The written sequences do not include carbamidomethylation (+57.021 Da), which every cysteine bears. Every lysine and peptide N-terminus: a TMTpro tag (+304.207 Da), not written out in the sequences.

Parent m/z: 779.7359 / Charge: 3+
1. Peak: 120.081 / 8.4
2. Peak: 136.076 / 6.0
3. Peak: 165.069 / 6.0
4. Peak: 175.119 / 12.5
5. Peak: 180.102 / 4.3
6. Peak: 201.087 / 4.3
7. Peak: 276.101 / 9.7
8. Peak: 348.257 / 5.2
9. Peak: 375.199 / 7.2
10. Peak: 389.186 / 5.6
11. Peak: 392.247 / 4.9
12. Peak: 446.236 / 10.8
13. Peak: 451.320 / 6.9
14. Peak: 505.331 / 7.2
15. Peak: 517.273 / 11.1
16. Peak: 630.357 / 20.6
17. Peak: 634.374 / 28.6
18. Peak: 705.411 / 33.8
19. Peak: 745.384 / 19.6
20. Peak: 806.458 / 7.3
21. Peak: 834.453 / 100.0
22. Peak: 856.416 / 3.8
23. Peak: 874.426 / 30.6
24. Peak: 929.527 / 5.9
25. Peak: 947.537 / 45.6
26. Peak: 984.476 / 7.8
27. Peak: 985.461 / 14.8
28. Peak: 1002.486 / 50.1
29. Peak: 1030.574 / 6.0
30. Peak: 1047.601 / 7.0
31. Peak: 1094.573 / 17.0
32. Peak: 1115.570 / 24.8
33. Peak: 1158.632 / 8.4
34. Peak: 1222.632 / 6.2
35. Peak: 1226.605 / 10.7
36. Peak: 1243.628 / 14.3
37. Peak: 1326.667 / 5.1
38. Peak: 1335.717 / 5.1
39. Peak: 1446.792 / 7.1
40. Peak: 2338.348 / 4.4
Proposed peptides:
#1 SLEAELM(ox)QLQEDLAAAER (high)
Modified residues: oxidation on M7
Calculated mass: 2336.1854 Da
Intensity explained: 91%
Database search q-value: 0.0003
Protein: Myosin-11 (Fragments) (Myh11, Q63862)
Residues: 1039-1056
Species: Rattus norvegicus
Ion assignments:
1. Peak: 120.081 / 8.4 = n/a
2. Peak: 136.076 / 6.0 = n/a
3. Peak: 165.069 / 6.0 = n/a
4. Peak: 175.119 / 12.5 = y1
5. Peak: 180.102 / 4.3 = n/a
6. Peak: 201.087 / 4.3 = int. EA
7. Peak: 276.101 / 9.7 = int. M(ox)Q
8. Peak: 348.257 / 5.2 = n/a
9. Peak: 375.199 / 7.2 = y3
10. Peak: 389.186 / 5.6 = int. LM(ox)Q
11. Peak: 392.247 / 4.9 = b1
12. Peak: 446.236 / 10.8 = y4
13. Peak: 451.320 / 6.9 = n/a
14. Peak: 505.331 / 7.2 = b2
15. Peak: 517.273 / 11.1 = y5
16. Peak: 630.357 / 20.6 = y6
17. Peak: 634.374 / 28.6 = b3
18. Peak: 705.411 / 33.8 = b4
19. Peak: 745.384 / 19.6 = y7
20. Peak: 806.458 / 7.3 = a5
21. Peak: 834.453 / 100.0 = b5
22. Peak: 856.416 / 3.8 = y8-H2O
23. Peak: 874.426 / 30.6 = y8
24. Peak: 929.527 / 5.9 = b6-H2O
25. Peak: 947.537 / 45.6 = b6
26. Peak: 984.476 / 7.8 = y9-H2O
27. Peak: 985.461 / 14.8 = y9-NH3
28. Peak: 1002.486 / 50.1 = y9
29. Peak: 1030.574 / 6.0 = b7-CH4SO
30. Peak: 1047.601 / 7.0 = n/a
31. Peak: 1094.573 / 17.0 = b7
32. Peak: 1115.570 / 24.8 = y10
33. Peak: 1158.632 / 8.4 = b8-CH4SO
34. Peak: 1222.632 / 6.2 = b8
35. Peak: 1226.605 / 10.7 = y11-NH3
36. Peak: 1243.628 / 14.3 = y11
37. Peak: 1326.667 / 5.1 = y12-CH4SO
38. Peak: 1335.717 / 5.1 = b9
39. Peak: 1446.792 / 7.1 = n/a
40. Peak: 2338.348 / 4.4 = n/a

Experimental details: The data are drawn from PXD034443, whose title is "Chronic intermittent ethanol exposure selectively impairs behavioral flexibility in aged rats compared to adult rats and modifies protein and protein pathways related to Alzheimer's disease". Sampled organism(s): Rattus norvegicus. Conditions of this sample: material: hippocampus; time: aged (70 weeks old at start); tmt mix: ethanol gavage and water gavage rats; fraction: 15. The peptides come from proteins digested with trypsin. Which instrument? Q Exactive HF.